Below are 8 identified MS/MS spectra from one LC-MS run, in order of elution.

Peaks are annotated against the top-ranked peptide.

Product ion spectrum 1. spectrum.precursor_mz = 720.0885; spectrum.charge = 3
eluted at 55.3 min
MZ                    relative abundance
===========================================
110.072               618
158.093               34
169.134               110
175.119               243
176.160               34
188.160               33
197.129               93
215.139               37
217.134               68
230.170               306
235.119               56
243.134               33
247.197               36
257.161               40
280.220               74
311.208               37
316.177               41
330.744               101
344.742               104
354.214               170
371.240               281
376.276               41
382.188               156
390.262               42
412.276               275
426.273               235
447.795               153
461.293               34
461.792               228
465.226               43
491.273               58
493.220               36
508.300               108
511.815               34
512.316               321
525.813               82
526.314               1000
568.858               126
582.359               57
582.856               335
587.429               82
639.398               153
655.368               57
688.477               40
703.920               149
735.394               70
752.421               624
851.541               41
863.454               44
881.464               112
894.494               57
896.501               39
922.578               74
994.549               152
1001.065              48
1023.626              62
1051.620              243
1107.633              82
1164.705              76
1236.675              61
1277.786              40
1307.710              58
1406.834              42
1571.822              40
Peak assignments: 175.119 is y1 +R | 371.240 is y3 +PV | 508.300 is y4 +H | 655.368 is y5 +F | 752.421 is y6 +P | 881.464 is y7 +E | 994.549 is y8 +L | 1107.633 is y9 +I | 1236.675 is y10 +E | 1307.710 is y11 +A | 1571.822 is y13 +TY | 587.429 is b1 +[TMT6plex]-K[TMT6plex] | 688.477 is b2 +T | 344.742 is b2^2+ | 851.541 is b3 +Y | 426.273 is b3^2+ | 922.578 is b4 +A | 461.792 is b4^2+ | 1051.620 is b5 +E | 526.314 is b5^2+ | 1164.705 is b6 +I | 582.856 is b6^2+ | 1277.786 is b7 +L | 639.398 is b7^2+ | 1406.834 is b8 +E | 703.920 is b8^2+ | 158.093 is y1-17 | 257.161 is y2-17 | 354.214 is y3-17 | 491.273 is y4-17 | 735.394 is y6-17 | 863.454 is y7-18 | 1023.626 is a5 | 169.134 is int(PV-28) | 197.129 is int(PV) | 215.139 is int(EI-28) | 235.119 is int(HP) | 243.134 is int(EI) | 382.188 is int(PFH) | 110.072 is immonium H | 230.170 is intact tag
Proposed sequence: [TMT6plex]-K[TMT6plex]TYAEILEPFHPVR
Reliability: almost certain, 99%
Modified residues: a TMT 6/10/11-plex tag on the N-terminus and a TMT 6/10/11-plex tag on K1; Molecular formula: C96[13C]8H162N22[15N]2O25; Intensity explained: 78%; Backbone bonds with an ion: 12 of 13; Protein: NADH dehydrogenase [ubiquinone] 1 subunit C2 (Ndufc2, Q9CQ54)

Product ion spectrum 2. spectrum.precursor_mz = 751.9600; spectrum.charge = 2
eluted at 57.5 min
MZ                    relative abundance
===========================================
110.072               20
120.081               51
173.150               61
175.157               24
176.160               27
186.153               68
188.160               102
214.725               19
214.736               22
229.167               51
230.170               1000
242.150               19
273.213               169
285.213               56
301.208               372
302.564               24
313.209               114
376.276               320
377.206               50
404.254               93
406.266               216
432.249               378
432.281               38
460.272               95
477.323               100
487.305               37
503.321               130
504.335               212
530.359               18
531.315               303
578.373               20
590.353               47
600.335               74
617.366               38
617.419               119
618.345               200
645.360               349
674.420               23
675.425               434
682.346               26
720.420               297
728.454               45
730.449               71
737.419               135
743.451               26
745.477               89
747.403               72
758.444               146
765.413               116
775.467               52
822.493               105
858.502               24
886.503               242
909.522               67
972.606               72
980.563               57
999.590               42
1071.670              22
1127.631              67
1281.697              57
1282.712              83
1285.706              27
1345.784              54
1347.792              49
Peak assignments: 376.276 is y1 +K[TMT6plex] | 504.335 is y2 +Q | 617.419 is y3 +I | 745.477 is y4 +Q | 972.606 is y6 +NL | 1071.670 is y7 +V | 301.208 is b1 +[TMT6plex]-A | 432.249 is b2 +M | 531.315 is b3 +V | 645.360 is b4 +N | 758.444 is b5 +L | 886.503 is b6 +Q | 999.590 is b7 +I | 487.305 is y2-17 | 728.454 is y4-17 | 273.213 is a1 | 404.254 is a2 | 503.321 is a3 | 617.366 is a4 | 730.449 is a5 | 858.502 is a6 | 743.451 is parent-17^2+ | 242.150 is int(LQ) | 230.170 is intact tag
Proposed sequence: [TMT6plex]-AMVNLQIQK[TMT6plex]
Reliability: almost certain, 99%
Modified residues: a TMT 6/10/11-plex tag on the N-terminus and a TMT 6/10/11-plex tag on K9; Molecular formula: C61[13C]8H121N15[15N]2O17S; Intensity explained: 57%; Backbone bonds with an ion: 8 of 8; Protein: CDGSH iron-sulfur domain-containing protein 1 (Cisd1, Q91WS0)
Another precursor seems to contribute: [TMT6plex]-M[Oxidation]FASFPTTK[TMT6plex] [z=2] - 477.323 is y2 | 578.373 is y3 | 675.425 is y4 | 682.346 is b4 | 822.493 is y5 | 909.522 is y6 | 980.563 is y7 | 1127.631 is y8

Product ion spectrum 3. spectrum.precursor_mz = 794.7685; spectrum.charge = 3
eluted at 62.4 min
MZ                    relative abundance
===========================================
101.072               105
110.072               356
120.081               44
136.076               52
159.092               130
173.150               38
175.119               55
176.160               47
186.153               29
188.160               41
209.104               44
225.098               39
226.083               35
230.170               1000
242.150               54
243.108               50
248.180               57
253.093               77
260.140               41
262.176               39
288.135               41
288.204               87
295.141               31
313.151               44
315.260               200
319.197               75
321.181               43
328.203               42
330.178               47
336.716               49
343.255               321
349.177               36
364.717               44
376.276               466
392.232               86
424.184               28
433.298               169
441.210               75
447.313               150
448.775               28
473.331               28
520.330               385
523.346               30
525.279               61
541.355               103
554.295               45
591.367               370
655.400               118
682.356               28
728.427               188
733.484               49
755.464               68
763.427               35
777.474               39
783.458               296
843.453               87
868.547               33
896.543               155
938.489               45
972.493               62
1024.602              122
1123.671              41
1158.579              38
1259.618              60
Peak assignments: 376.276 is y1 +K[TMT6plex] | 433.298 is y2 +G | 520.330 is y3 +S | 591.367 is y4 +A | 728.427 is y5 +H | 364.717 is y5^2+ | 843.453 is y6 +D | 972.493 is y7 +E | 1158.579 is y8 +W | 1259.618 is y9 +T | 343.255 is b1 +[TMT6plex]-L | 541.355 is b3 +PT | 655.400 is b4 +N | 783.458 is b5 +Q | 896.543 is b6 +L | 1024.602 is b7 +Q | 1123.671 is b8 +V | 523.346 is b3-18 | 315.260 is a1 | 755.464 is a5 | 868.547 is a6 | 209.104 is int(HA) | 225.098 is int(DH-28) | 242.150 is int(QL) | 243.108 is int(NQ) | 253.093 is int(DH) | 260.140 is int(TW-28) | 288.135 is int(TW) | 295.141 is int(PTN-18) | 313.151 is int(PTN) | 441.210 is int(PTNQ) | 554.295 is int(PTNQL) | 682.356 is int(PTNQLQ) | 101.072 is immonium Q | 110.072 is immonium H | 159.092 is immonium W | 230.170 is intact tag
Proposed sequence: [TMT6plex]-LPTNQLQVTWEDHASGK[TMT6plex]
Reliability: almost certain, 99%
Modified residues: a TMT 6/10/11-plex tag on the N-terminus and a TMT 6/10/11-plex tag on K17; Molecular formula: C100[13C]8H170N26[15N]2O32; Intensity explained: 80%; Backbone bonds with an ion: 15 of 16; Protein: Thioredoxin reductase 2, mitochondrial (Txnrd2, Q9JLT4)

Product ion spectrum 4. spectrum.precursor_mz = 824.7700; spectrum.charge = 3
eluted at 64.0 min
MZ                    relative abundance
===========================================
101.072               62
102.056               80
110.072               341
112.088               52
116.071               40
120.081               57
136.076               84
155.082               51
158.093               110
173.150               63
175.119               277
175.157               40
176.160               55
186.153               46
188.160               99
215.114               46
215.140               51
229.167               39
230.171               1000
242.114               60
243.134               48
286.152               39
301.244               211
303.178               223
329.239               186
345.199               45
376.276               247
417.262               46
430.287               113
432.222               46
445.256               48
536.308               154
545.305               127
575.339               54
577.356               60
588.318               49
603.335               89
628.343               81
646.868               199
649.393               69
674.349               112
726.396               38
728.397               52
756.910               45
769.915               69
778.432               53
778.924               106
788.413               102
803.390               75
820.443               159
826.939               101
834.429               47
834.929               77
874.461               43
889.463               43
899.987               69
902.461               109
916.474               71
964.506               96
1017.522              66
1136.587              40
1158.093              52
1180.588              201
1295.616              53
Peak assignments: 175.119 is y1 +R | 303.178 is y3 +AG | 432.222 is y4 +E | 545.305 is y5 +I | 674.349 is y6 +E | 803.390 is y7 +E | 916.474 is y8 +I | 1017.522 is y9 +T | 1180.588 is y10 +Y | 1295.616 is y11 +D | 826.939 is y12^2+ +K[TMT6plex] | 329.239 is b1 +[TMT6plex]-V | 430.287 is b2 +T | 577.356 is b3 +F | 820.443 is b5 +QD | 646.868 is b7^2+ +K[TMT6plex]D | 728.397 is b8^2+ +Y | 778.924 is b9^2+ +T | 899.987 is b11^2+ +IE | 964.506 is b12^2+ +E | 158.093 is y1-17 | 215.114 is y2-17 | 286.152 is y3-17 | 769.915 is b9-18^2+ | 301.244 is a1 | 215.140 is int(TI) | 243.134 is int(IE) | 588.318 is int(DK[TMT6plex]D) | 101.072 is immonium Q | 102.056 is immonium E | 112.088 is immonium R-17 | 120.081 is immonium F | 136.076 is immonium Y | 230.171 is intact tag
Proposed sequence: [TMT6plex]-VTFQDK[TMT6plex]DYTIEEIEAGR
Reliability: highly likely, 90%
Modified residues: a TMT 6/10/11-plex tag on the N-terminus and a TMT 6/10/11-plex tag on K6; Molecular formula: C104[13C]8H176N24[15N]2O36; Intensity explained: 65%; Backbone bonds with an ion: 14 of 16; Protein: Dysferlin (Dysf, Q9ESD7)

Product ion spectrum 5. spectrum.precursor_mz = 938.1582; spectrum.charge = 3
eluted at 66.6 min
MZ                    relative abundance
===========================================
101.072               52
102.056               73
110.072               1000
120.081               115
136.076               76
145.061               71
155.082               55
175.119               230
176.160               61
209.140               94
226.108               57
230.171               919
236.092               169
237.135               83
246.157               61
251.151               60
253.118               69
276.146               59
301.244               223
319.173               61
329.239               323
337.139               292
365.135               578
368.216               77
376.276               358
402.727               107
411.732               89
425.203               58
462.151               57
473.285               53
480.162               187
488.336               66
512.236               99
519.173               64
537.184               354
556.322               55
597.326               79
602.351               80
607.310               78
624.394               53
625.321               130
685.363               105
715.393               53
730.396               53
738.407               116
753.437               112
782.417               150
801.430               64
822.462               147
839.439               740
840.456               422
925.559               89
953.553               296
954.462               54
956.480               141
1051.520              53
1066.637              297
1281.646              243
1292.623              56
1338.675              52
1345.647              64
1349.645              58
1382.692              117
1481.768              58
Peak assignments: 175.119 is y1 +R | 473.285 is y4 +GQL | 329.239 is b1 +[TMT6plex]-V | 624.394 is b4 +PPT | 753.437 is b5 +E | 953.553 is b7 +SI | 1066.637 is b8 +I | 602.351 is b9^2+ +H | 556.322 is y5-64 | 685.363 is y6-64 | 1345.647 is y12-64 | 822.462 is b6-18 | 301.244 is a1 | 925.559 is a7 | 425.203 is int(PPTE) | 512.236 is int(PPTES) | 625.321 is int(PPTESI) | 101.072 is immonium Q | 102.056 is immonium E | 110.072 is immonium H | 230.171 is intact tag
Proposed sequence: [TMT6plex]-VPPTESIIHVTPLDSTM[Oxidation]EM[Oxidation]GQLR
Reliability: highly likely, 90%
Modified residues: a TMT 6/10/11-plex tag on the N-terminus, oxidation on M17 and oxidation on M19; Molecular formula: C118[13C]4H203N30[15N]O40S2; Intensity explained: 43%; Backbone bonds with an ion: 8 of 22; Protein: Xin actin-binding repeat-containing protein 1 (Xirp1, O70373)

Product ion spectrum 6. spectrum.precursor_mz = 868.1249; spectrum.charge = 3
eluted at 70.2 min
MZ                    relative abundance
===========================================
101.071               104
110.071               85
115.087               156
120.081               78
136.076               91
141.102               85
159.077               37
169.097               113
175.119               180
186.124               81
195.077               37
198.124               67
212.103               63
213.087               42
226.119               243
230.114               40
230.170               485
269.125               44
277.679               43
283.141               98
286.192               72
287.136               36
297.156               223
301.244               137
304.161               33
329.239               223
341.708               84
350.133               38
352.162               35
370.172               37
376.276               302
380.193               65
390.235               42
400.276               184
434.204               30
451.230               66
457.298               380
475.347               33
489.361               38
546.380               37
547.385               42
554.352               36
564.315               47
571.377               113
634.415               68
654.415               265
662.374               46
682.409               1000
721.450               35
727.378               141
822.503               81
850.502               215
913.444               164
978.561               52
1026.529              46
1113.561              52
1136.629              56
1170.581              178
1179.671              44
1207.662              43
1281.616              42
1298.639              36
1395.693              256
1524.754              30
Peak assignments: 175.119 is y1 +R | 304.161 is y2 +E | 451.230 is y3 +F | 226.119 is y3^2+ | 564.315 is y4 +L | 727.378 is y5 +Y | 913.444 is y7 +GE | 1026.529 is y8 +L | 1113.561 is y9 +S | 1170.581 is y10 +G | 1298.639 is y11 +Q | 1395.693 is y12 +P | 329.239 is b1 +[TMT6plex]-V | 400.276 is b2 +A | 457.298 is b3 +G | 554.352 is b4 +P | 682.409 is b5 +Q | 850.502 is b7 +PA | 978.561 is b8 +Q | 1136.629 is b10 +TG | 1207.662 is b11 +A | 287.136 is y2-17 | 434.204 is y3-17 | 1281.616 is y11-17 | 301.244 is a1 | 654.415 is a5 | 822.503 is a7 | 1179.671 is a11 | 141.102 is int(PA-28) | 159.077 is int(TG) | 169.097 is int(PA) | 212.103 is int(QT-18) | 230.114 is int(QT) | 283.141 is int(GPQ) | 297.156 is int(QPA) | 350.133 is int(GEY) | 370.172 is int(PQGS) | 380.193 is int(GPQP) | 101.071 is immonium Q | 120.081 is immonium F | 136.076 is immonium Y | 230.170 is intact tag
Proposed sequence: [TMT6plex]-VAGPQPAQTGAPQGSLGEYLFER
Reliability: almost certain, 99%
Modified residues: a TMT 6/10/11-plex tag on the N-terminus; Molecular formula: C113[13C]4H181N30[15N]O36; Intensity explained: 79%; Backbone bonds with an ion: 19 of 22

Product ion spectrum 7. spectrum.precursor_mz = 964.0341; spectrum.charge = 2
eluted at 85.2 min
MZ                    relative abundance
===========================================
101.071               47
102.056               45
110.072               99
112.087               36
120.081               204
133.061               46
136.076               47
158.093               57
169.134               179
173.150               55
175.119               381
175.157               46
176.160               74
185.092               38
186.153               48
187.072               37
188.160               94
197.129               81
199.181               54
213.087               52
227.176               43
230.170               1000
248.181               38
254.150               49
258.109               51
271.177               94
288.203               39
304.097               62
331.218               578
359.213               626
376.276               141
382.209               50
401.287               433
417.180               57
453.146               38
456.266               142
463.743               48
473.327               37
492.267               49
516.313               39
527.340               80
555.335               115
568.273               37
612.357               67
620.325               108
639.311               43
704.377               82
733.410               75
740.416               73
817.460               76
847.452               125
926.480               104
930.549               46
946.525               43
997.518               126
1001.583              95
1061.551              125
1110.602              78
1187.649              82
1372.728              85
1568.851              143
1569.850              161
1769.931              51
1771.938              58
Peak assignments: 175.119 is y1 +R | 288.203 is y2 +L | 401.287 is y3 +L | 516.313 is y4 +D | 704.377 is y6 +GM | 817.460 is y7 +L | 930.549 is y8 +L | 1001.583 is y9 +A | 1187.649 is y11 +GE | 1372.728 is y13 +GQ | 1568.851 is y15 +PV | 359.213 is b1 +[TMT6plex]-E | 456.266 is b2 +P | 555.335 is b3 +V | 612.357 is b4 +G | 740.416 is b5 +Q | 926.480 is b7 +GE | 997.518 is b8 +A | 1110.602 is b9 +L | 158.093 is y1-17 | 271.177 is y2-17 | 331.218 is a1 | 527.340 is a3 | 169.134 is int(PV-28) | 187.072 is int(GE) | 197.129 is int(PV) | 199.181 is int(LL-28) | 227.176 is int(LL) | 254.150 is int(PVG) | 258.109 is int(GEA) | 304.097 is int(GMD) | 382.209 is int(PVGQ) | 417.180 is int(LGMD) | 568.273 is int(PVGQGE) | 101.071 is immonium Q | 102.056 is immonium E | 112.087 is immonium R-17 | 230.170 is intact tag | 1569.850 is y15 isotope
Proposed sequence: [TMT6plex]-EPVGQGEALLGMDLLR
Reliability: almost certain, 99%
Modified residues: a TMT 6/10/11-plex tag on the N-terminus; Molecular formula: C81[13C]4H144N21[15N]O26S; Intensity explained: 76%; Backbone bonds with an ion: 13 of 15; Protein: Secernin-2 (Scrn2, Q8VCA8)

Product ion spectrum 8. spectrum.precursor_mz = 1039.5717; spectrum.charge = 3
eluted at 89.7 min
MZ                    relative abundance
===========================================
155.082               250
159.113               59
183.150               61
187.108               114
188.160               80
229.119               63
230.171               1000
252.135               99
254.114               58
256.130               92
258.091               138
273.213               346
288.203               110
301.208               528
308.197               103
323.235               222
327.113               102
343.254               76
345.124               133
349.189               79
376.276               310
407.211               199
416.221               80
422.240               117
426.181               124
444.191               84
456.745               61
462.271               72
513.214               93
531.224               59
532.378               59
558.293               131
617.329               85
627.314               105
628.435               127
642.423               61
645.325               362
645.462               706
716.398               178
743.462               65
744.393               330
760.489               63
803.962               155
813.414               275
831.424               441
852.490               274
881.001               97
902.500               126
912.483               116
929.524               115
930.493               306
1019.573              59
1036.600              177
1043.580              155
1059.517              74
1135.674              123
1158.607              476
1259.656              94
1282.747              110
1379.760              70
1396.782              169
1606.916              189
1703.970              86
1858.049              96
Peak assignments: 376.276 is y1 +K[TMT6plex] | 532.378 is y2 +R | 645.462 is y3 +I | 323.235 is y3^2+ | 760.489 is y4 +D | 1036.600 is y6 +FE | 1135.674 is y7 +V | 1282.747 is y8 +F | 1396.782 is y9 +N | 1606.916 is y11 +PI | 803.962 is y11^2+ | 1703.970 is y12 +P | 852.490 is y12^2+ | 881.001 is y13^2+ +G | 1858.049 is y14 +P | 929.524 is y14^2+ | 301.208 is b1 +[TMT6plex]-A | 558.293 is b3 +PC[Carbamidomethyl] | 645.325 is b4 +S | 744.393 is b5 +V | 831.424 is b6 +S | 930.493 is b7 +V | 1043.580 is b8 +L | 1158.607 is b9 +D | 1259.656 is b10 +T | 628.435 is y3-17 | 743.462 is y4-17 | 1019.573 is y6-17 | 1379.760 is y9-17 | 627.314 is b4-18 | 813.414 is b6-18 | 912.483 is b7-18 | 273.213 is a1 | 617.329 is a4 | 716.398 is a5 | 902.500 is a7 | 155.082 is int(PG) | 159.113 is int(SV-28) | 187.108 is int(SV) | 229.119 is int(LD) | 252.135 is int(PGP) | 256.130 is int(TPG) | 258.091 is int(PC[Carbamidomethyl]) | 308.197 is int(PPI) | 327.113 is int(PC[Carbamidomethyl]S-18) | 345.124 is int(PC[Carbamidomethyl]S) | 349.189 is int(PGPP) | 422.240 is int(PPIN) | 444.191 is int(PC[Carbamidomethyl]SV) | 462.271 is int(PGPPI) | 531.224 is int(PC[Carbamidomethyl]SVS) | 230.171 is intact tag
Proposed sequence: [TMT6plex]-APC[Carbamidomethyl]SVSVLDTPGPPINFVFEDIRK[TMT6plex]
Reliability: almost certain, 99%
Modified residues: a TMT 6/10/11-plex tag on the N-terminus, carbamidomethylation on C3 and a TMT 6/10/11-plex tag on K24; Molecular formula: C136[13C]8H228N32[15N]2O40S; Intensity explained: 90%; Backbone bonds with an ion: 20 of 23; Protein: Titin (Ttn, A2ASS6)

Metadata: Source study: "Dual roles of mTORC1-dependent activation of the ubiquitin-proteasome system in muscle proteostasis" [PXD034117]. The biological material was derived from Mus musculus. Recorded for this sample: material: skeletal muscle. Proteins were subjected to digestion with trypsin. Spectra from Q Exactive HF.